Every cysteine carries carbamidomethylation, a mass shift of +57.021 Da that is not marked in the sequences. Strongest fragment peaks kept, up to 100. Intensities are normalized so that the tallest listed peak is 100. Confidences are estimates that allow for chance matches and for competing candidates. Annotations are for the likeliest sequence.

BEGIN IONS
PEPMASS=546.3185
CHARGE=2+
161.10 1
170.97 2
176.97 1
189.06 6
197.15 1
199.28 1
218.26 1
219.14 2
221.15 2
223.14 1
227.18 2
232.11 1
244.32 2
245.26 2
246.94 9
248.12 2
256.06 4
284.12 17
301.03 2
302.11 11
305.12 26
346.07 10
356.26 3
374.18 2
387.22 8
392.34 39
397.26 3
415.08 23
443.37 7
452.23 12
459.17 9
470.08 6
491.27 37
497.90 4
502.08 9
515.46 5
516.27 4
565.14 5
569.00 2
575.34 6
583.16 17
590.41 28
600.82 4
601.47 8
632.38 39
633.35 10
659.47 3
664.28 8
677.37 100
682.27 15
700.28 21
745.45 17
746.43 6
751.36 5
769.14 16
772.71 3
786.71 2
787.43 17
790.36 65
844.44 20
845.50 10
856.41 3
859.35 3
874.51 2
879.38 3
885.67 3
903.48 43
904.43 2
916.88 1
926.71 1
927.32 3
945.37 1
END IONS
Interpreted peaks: [(170.97, "b2-H2O"), (189.06, "b2"), (284.12, "b3-H2O"), (302.11, "b3"), (305.12, "y3"), (374.18, "y4-H2O"), (387.22, "a4"), (392.34, "y4"), (397.26, "b4-H2O"), (415.08, "b4"), (452.23, "y9^2"), (491.27, "y5"), (502.08, "b5"), (590.41, "y6"), (677.37, "y7"), (682.27, "b7-H2O"), (700.28, "b7"), (787.43, "b8"), (790.36, "y8"), (856.41, "b9-H2O"), (874.51, "b9"), (903.48, "y9"), (904.43, "y9 M+1")]
Proposed sequence: STLLSVVSSAK (near certain)
Calculated mass: 1090.6234 Da | Share of listed intensity explained: 63% | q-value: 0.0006 | Protein match: GTPase Obg (obg, P20964) | Residues: 172-182 | Observed mass: 1090.622 Da

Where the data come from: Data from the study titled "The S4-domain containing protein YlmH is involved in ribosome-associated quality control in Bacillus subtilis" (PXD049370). Sample species: Bacillus subtilis subsp. subtilis str. 168. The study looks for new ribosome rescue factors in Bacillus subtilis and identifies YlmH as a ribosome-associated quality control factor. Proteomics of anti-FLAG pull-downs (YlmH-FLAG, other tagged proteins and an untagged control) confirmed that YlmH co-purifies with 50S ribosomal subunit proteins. Conditions of this sample: strain: 168; material: cells; medium: LB; extract: anti-FLAG affinity pull-down, in-gel tryptic digest. Digest: trypsin. The spectra were recorded on Q Exactive Plus. The fragment scans are low resolution (about ±0.5 m/z).